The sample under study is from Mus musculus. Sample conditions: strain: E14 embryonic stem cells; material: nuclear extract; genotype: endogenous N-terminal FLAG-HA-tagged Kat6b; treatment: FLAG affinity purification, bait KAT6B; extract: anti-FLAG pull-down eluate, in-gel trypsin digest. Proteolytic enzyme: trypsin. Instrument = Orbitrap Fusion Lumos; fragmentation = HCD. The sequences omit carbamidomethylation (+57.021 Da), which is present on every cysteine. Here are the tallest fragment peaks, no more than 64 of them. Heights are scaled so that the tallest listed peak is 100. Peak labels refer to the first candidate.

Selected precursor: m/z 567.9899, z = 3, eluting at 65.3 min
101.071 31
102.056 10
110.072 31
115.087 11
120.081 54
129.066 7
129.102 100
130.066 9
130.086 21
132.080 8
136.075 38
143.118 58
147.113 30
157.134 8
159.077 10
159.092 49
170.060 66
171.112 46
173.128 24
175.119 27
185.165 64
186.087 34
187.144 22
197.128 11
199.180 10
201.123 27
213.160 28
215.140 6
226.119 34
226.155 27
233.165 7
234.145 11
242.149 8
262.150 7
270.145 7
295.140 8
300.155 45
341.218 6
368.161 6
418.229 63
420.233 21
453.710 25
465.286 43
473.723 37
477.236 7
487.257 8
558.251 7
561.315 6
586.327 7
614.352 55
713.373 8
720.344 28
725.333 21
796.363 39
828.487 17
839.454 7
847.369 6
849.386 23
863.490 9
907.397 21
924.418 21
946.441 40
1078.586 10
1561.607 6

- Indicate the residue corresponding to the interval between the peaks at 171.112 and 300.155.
  Observed 129.043, residue mass 129.043, matched to glutamate (E).

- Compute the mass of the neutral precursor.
  Multiplying (m/z − 1.00728) by 3 gives a neutral mass of 1700.948 Da.

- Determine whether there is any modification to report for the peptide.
  No, nothing to report.

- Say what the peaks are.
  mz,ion
129.10,y1-H2O
418.23,y4
143.12,a2
614.35,y6
171.11,b2
300.16,b3
101.07,imm Q
147.11,y1
420.23,y8^2
130.09,y1-NH3
234.15,y2
102.06,imm E
1078.59,y11
863.49,b9
839.45,y8

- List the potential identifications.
  GLEVPKPAAPQPVPSSK
Conf.: almost certain, 99%
Other candidates: n/a

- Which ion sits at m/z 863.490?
  The m/z 863.490 peak is b9, meaning the first 9 residues (GLEVPKPAA), charge 1+.

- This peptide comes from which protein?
  Polycomb group RING finger protein 6 (Pcgf6, Q99NA9), residues 221 to 237.

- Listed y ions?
  y1, y2, y4, y6, y8 and y11.

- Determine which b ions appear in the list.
  b2, b3 and b9.